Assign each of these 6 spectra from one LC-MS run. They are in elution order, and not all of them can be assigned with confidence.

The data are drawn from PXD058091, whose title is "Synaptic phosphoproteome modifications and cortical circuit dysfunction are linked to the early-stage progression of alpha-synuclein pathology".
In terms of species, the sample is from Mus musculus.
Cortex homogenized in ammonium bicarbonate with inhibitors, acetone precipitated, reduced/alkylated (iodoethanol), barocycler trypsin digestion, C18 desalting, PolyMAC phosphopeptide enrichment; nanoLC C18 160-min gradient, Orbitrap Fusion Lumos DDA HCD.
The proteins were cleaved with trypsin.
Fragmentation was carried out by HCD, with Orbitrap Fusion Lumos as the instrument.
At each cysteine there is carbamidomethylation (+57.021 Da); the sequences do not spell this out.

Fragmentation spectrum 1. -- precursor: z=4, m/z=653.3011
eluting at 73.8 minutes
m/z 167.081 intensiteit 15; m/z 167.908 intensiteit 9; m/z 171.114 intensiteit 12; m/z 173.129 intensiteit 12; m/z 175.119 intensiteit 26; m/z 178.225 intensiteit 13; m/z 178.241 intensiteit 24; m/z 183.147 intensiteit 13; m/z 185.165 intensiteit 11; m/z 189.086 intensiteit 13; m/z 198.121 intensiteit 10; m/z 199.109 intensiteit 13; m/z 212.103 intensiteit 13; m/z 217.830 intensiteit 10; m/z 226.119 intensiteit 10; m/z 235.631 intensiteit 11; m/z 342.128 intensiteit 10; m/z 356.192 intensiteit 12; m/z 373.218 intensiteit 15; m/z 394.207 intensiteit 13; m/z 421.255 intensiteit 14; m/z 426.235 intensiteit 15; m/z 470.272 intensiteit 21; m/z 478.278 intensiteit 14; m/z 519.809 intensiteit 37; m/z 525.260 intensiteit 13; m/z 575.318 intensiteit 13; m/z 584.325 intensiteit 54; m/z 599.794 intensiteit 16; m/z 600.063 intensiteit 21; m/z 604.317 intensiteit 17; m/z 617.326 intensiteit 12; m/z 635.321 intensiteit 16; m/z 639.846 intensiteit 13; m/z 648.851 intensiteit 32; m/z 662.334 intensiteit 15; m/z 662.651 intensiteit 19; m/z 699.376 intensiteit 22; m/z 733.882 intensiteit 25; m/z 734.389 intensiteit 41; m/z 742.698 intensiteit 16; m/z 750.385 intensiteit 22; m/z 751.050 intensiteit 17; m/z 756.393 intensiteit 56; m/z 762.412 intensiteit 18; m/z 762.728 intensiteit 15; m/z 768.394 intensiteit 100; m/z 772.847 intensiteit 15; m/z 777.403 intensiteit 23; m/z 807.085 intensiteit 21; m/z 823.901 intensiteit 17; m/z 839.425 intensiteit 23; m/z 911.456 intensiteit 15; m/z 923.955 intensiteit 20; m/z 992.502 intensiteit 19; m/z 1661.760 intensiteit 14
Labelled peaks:
| m/z | ion |
|---|---|
| 175.119 | y1 +R |
| 373.218 | y3 +PT |
| 470.272 | y8^2+ |
| 519.809 | y9^2+ +V |
| 584.325 | y10^2+ +E |
| 648.851 | y11^2+ +E |
| 699.376 | y12^2+ +T |
| 171.114 | b2 +GL |
| 421.255 | b4 +LH |
| 478.278 | b5 +G |
| 356.192 | y3-NH3 |
| 575.318 | y10-H2O^2+ |
| 639.846 | y11-H2O^2+ |
| 733.882 | y13-H3PO4^2+ |
| 777.403 | y14-H3PO4^2+ |
| 734.389 | y13-H3PO4^2+ isotope |
Top candidate: GLLHGWS[Phospho]QSS[Phospho]TEEVPRDVVPTR (75%) or GLLHGWS[Phospho]QS[Phospho]STEEVPRDVVPTR (10%) or GLLHGWSQS[Phospho]S[Phospho]TEEVPRDVVPTR (5%)
The peaks do not settle the modification site.
Protein: Sorbin and SH3 domain-containing protein 2 (Sorbs2, Q3UTJ2)
Residues: 568-589

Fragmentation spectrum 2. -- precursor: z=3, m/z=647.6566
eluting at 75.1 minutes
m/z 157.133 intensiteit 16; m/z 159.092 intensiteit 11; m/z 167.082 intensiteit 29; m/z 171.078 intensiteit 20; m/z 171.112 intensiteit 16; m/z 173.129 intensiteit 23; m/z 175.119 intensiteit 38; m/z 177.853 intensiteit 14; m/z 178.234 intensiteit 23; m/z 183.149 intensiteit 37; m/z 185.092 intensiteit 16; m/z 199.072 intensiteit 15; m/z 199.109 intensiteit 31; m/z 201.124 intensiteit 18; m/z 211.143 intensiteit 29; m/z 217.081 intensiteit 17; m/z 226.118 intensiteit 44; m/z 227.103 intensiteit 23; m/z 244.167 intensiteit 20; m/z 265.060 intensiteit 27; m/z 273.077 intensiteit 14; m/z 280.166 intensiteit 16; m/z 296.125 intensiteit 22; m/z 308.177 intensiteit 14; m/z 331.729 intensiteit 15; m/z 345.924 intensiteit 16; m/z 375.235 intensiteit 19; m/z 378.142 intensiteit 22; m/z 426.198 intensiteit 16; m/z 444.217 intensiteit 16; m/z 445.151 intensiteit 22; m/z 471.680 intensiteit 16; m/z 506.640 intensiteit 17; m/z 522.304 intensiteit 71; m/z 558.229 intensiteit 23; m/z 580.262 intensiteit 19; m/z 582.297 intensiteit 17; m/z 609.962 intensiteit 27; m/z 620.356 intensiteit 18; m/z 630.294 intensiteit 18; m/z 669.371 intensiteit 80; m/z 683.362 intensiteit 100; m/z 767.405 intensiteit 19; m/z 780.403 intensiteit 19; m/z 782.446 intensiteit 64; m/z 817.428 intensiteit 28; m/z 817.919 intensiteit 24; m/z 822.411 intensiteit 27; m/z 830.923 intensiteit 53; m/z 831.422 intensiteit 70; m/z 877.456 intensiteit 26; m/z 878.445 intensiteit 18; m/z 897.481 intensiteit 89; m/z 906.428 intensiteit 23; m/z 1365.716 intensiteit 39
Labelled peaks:
| m/z | ion |
|---|---|
| 175.119 | y1 +R |
| 375.235 | y3 +VT |
| 522.304 | y4 +F |
| 669.371 | y5 +F |
| 897.481 | y7 +DL |
| 1365.716 | y11 |
| 683.362 | y11^2+ |
| 609.962 | y15^3+ |
| 211.143 | b2 +LP |
| 378.142 | b3 +S[Phospho] |
| 280.166 | b3-H3PO4 |
| 558.229 | b5-H2O |
| 183.149 | a2 |
| 171.112 | int(PT-CO) |
| 173.129 | int(VT-CO) |
| 199.109 | int(PT) |
| 201.124 | int(VT) |
| 227.103 | int(PE) |
| 265.060 | int(PS[Phospho]) |
Top candidate: LPS[Phospho]PTPENKDLFFVTR (98%)
Modified residues: phosphorylation on S3
Protein: Disabled homolog 2-interacting protein (Dab2ip, Q3UHC7)
Residues: 700-715

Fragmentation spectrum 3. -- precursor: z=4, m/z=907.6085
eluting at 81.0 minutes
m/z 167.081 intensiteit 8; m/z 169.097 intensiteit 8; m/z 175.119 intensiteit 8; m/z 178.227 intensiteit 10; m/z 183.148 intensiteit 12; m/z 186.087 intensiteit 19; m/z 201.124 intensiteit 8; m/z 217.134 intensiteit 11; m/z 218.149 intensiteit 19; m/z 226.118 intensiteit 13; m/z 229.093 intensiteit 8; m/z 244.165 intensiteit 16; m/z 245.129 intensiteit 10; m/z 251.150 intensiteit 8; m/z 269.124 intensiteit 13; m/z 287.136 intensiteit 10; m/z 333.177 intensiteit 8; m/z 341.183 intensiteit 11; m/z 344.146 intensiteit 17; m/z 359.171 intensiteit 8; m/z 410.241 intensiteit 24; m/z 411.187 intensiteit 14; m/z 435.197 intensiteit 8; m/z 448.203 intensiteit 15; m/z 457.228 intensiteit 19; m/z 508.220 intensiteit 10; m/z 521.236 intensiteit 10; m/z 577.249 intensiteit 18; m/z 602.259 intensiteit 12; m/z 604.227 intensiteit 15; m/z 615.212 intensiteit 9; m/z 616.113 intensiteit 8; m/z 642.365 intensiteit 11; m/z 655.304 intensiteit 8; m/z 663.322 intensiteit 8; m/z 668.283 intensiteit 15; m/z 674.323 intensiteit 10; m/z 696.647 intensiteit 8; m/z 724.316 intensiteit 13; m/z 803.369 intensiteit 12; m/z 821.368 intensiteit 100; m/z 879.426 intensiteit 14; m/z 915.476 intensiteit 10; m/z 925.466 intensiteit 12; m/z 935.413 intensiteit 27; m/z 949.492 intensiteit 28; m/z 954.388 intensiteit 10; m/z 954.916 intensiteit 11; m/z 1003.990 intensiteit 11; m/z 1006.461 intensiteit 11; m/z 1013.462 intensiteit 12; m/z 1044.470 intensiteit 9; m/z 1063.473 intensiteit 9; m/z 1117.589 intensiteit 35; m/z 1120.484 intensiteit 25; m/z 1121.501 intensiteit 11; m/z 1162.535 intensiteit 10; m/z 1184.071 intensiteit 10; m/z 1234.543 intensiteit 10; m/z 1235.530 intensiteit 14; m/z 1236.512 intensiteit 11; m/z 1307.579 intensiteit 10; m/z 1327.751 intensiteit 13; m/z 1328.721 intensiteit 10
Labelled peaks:
| m/z | ion |
|---|---|
| 218.149 | y2 +AK |
| 333.177 | y3 +D |
| 448.203 | y4 +D |
| 577.249 | y5 +E |
| 724.316 | y6 +F |
| 821.368 | y7 +P |
| 411.187 | y7^2+ |
| 935.413 | y8 +N |
| 1006.461 | y9 +A |
| 1063.473 | y10 +G |
| 1120.484 | y11 +G |
| 1234.543 | y12 +N |
| 186.087 | b2 +GQ |
| 287.136 | b3 +T |
| 521.236 | b5 +YA |
| 201.124 | y2-NH3 |
| 803.369 | y7-H2O |
| 269.124 | b3-H2O |
| 229.093 | int(GGN) |
| 359.171 | int(NPF) |
| 602.259 | int(PFGGNE) |
| 604.227 | int(PFEDD) |
Top candidate: GQTYATEWS[Phospho]DDESGNPFGGNEANGGANPFEDDAK (35%) or GQTYATEWSDDES[Phospho]GNPFGGNEANGGANPFEDDAK (25%) or GQTYAT[Phospho]EWSDDESGNPFGGNEANGGANPFEDDAK (25%)
The peaks do not settle the modification site.
Protein: Protein kinase C and casein kinase substrate in neurons protein 1 (Pacsin1, Q61644)
Residues: 350-383

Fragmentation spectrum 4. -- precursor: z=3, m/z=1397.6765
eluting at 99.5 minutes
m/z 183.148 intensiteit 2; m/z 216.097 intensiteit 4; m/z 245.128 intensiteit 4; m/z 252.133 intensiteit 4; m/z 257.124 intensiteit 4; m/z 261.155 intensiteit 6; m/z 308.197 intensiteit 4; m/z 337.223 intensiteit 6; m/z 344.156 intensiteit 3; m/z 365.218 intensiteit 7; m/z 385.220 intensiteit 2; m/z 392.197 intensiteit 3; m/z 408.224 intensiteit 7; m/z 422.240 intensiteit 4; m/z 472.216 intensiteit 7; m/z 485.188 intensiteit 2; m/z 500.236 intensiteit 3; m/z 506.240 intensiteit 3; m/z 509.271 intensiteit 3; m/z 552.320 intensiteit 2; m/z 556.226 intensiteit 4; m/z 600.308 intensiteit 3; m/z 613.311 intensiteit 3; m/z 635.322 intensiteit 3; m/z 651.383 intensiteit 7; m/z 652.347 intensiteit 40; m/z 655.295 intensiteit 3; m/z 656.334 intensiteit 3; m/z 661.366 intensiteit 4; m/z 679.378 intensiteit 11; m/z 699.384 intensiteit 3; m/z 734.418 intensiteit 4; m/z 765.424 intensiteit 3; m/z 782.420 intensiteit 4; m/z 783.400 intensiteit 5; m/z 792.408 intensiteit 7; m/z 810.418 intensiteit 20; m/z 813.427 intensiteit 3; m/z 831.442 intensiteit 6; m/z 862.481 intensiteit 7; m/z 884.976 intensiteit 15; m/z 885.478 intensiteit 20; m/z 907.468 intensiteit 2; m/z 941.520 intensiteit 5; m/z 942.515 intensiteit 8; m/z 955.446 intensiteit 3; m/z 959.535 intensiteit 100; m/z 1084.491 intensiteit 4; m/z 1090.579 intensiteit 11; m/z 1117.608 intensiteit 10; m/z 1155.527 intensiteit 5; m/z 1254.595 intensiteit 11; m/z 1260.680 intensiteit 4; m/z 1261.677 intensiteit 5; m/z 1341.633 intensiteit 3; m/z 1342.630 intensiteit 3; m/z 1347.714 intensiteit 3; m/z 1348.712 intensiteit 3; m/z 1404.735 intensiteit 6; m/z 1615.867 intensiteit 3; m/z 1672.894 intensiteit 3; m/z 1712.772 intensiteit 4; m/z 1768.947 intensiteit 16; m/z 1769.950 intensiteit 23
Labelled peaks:
| m/z | ion |
|---|---|
| 261.155 | y2 +NK |
| 408.224 | y3 +F |
| 652.347 | y5 +PF |
| 765.424 | y6 +L |
| 862.481 | y7 +P |
| 959.535 | y8 +P |
| 1090.579 | y9 +M |
| 1260.680 | y11 +GL |
| 1347.714 | y12 +S |
| 1404.735 | y13 +G |
| 1768.947 | y17 |
| 884.976 | y17^2+ |
| 941.520 | y18^2+ +I |
| 216.097 | b2 +SQ |
| 344.156 | b3 +Q |
| 472.216 | b4 +Q |
| 600.308 | b5 +K |
| 955.446 | b8 +PEE |
| 1084.491 | b9 +E |
| 1155.527 | b10 +A |
| 1254.595 | b11 +V |
| 1341.633 | b12 +S |
| 635.322 | y5-NH3 |
| 942.515 | y8-NH3 |
| 1712.772 | b16-H3PO4 |
| 245.128 | int(PF) |
| 252.133 | int(PGP) |
| 257.124 | int(QQ) |
| 308.197 | int(PPL) |
| 365.218 | int(IPGP) |
| 385.220 | int(QQK) |
| 392.197 | int(PFF) |
| 422.240 | int(PGPLG) |
| 485.188 | int(PEEE) |
| 500.236 | int(PTATE) |
| 506.240 | int(PFFN) |
| 509.271 | int(PGPLGS) |
| 552.320 | int(PPLPF) |
| 556.226 | int(PEEEA) |
| 655.295 | int(PEEEAV) |
| 699.384 | int(PPLPFF) |
| 885.478 | y17^2+ isotope |
| 1261.677 | y11 isotope |
| 1342.630 | b12 isotope |
| 1348.712 | y12 isotope |
| 1769.950 | y17 isotope |
Top candidate: SQQQKPEEEAVSSSQS[Phospho]PTATEIPGPLGSGLMPPLPFFNK (65%) or SQQQKPEEEAVSSS[Phospho]QSPTATEIPGPLGSGLMPPLPFFNK (10%) or SQQQKPEEEAVSS[Phospho]SQSPTATEIPGPLGSGLMPPLPFFNK (10%)
The peaks do not settle the modification site.
Protein: Reticulon-1 (Rtn1, Q8K0T0)
Residues: 552-590

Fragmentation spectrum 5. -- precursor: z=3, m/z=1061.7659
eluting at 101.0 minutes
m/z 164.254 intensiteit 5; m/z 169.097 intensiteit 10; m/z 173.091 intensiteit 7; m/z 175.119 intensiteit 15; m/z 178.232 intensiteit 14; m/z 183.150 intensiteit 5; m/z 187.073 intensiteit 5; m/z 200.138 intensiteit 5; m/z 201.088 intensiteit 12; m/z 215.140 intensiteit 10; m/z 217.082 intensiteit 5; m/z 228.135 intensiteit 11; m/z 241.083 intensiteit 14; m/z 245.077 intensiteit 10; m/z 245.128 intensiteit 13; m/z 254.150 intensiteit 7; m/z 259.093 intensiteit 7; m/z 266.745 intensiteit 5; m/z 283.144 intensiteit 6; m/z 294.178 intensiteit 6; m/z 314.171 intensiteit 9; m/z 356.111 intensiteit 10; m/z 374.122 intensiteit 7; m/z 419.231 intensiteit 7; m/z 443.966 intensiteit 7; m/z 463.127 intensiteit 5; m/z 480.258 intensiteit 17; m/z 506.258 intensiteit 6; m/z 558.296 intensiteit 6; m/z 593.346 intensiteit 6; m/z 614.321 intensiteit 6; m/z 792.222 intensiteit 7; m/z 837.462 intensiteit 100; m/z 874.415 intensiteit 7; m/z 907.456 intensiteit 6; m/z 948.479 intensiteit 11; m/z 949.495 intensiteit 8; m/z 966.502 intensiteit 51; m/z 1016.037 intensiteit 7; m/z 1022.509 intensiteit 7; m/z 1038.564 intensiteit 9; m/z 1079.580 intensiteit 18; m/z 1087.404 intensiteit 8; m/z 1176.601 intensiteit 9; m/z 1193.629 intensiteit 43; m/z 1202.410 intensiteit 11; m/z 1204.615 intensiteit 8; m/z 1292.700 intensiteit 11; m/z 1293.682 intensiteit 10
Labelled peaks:
| m/z | ion |
|---|---|
| 175.119 | y1 +R |
| 480.258 | y4 +SAF |
| 593.346 | y5 +I |
| 837.462 | y7 +PF |
| 419.231 | y7^2+ |
| 966.502 | y8 +E |
| 1079.580 | y9 +L |
| 1193.629 | y10 +N |
| 1292.700 | y11 +V |
| 201.088 | b2 +EA |
| 314.171 | b3 +L |
| 1176.601 | y10-NH3 |
| 173.091 | a2 |
| 187.073 | int(DA) |
| 200.138 | int(NL-CO) |
| 217.082 | int(DE-CO) |
| 228.135 | int(NL) |
| 241.083 | int(EE-H2O) |
| 245.077 | int(DE) |
| 245.128 | int(PF) |
| 259.093 | int(EE) |
| 356.111 | int(DEE-H2O) |
| 374.122 | int(DEE) |
Top candidate: EALFS[Phospho]DDDDDDEEEDAVNLEPFISAFR (90%)
Modified residues: phosphorylation on S5
Protein: G-protein coupled receptor-associated sorting protein 1 (Gprasp1, Q5U4C1)
Residues: 1302-1328

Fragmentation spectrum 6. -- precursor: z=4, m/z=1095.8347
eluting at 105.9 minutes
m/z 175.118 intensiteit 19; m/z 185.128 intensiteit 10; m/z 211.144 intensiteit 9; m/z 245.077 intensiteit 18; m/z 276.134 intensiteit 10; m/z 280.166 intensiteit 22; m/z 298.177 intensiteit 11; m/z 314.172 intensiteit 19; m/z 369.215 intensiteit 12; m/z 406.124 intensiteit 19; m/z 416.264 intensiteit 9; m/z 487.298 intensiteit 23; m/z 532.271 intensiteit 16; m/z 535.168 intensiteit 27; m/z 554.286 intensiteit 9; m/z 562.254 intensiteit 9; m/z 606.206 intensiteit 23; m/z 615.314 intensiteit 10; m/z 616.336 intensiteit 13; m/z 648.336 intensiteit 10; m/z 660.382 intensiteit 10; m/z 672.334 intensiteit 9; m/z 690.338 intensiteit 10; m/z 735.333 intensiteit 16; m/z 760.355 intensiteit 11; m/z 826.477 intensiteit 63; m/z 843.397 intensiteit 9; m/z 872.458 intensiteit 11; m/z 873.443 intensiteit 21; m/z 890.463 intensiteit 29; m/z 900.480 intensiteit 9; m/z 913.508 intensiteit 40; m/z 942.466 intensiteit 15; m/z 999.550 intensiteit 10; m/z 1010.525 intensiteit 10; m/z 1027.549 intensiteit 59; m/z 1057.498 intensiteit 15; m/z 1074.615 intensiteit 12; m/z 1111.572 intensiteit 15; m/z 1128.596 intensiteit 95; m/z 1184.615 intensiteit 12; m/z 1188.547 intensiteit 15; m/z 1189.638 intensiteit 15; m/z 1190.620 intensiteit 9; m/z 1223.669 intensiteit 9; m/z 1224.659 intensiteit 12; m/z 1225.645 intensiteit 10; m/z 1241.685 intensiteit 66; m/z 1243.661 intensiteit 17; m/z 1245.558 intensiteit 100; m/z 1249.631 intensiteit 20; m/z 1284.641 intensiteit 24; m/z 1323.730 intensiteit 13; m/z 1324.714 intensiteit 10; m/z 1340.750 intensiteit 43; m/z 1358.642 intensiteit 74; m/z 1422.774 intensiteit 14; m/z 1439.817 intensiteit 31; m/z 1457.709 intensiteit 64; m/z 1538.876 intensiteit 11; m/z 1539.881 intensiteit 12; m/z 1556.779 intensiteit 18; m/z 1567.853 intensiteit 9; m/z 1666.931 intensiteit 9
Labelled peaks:
| m/z | ion |
|---|---|
| 175.118 | y1 +R |
| 416.264 | y3 +QL |
| 487.298 | y4 +A |
| 616.336 | y5 +E |
| 826.477 | y7 +PL |
| 913.508 | y8 +S |
| 1027.549 | y9 +N |
| 1128.596 | y10 +T |
| 1241.685 | y11 +L |
| 1340.750 | y12 +V |
| 1439.817 | y13 +V |
| 1538.876 | y14 +V |
| 1666.931 | y15 +Q |
| 185.128 | b2 +LA |
| 314.172 | b3 +E |
| 890.463 | b8 |
| 1010.525 | y9-NH3 |
| 1111.572 | y10-NH3 |
| 1223.669 | y11-H2O |
| 1224.659 | y11-NH3 |
| 1323.730 | y12-NH3 |
| 872.458 | b8-H2O |
| 873.443 | b8-NH3 |
| 211.144 | int(PL) |
| 245.077 | int(ED) |
| 276.134 | int(FQ) |
| 280.166 | int(PVT-H2O) |
| 298.177 | int(PVT) |
| 369.215 | int(PVTA) |
| 532.271 | int(PVTAY) |
| 1539.881 | y14 isotope |
Top candidate: LAELNSYVPVTAYTGPLVEDFLSSFQVVVLTNSPLEAQLR (90%)
Modified residues: none
Protein: Ubiquitin-like modifier-activating enzyme 1 (Uba1, Q02053)
Residues: 135-174
Probable second peptide in the scan: AGYTDQVVIGMDVAASEFYR (2+), giving b7 735.333, y7 843.397, y8 942.466, y9 1057.498, y11 1245.558, y12 1358.642, y13 1457.709, y14 1556.779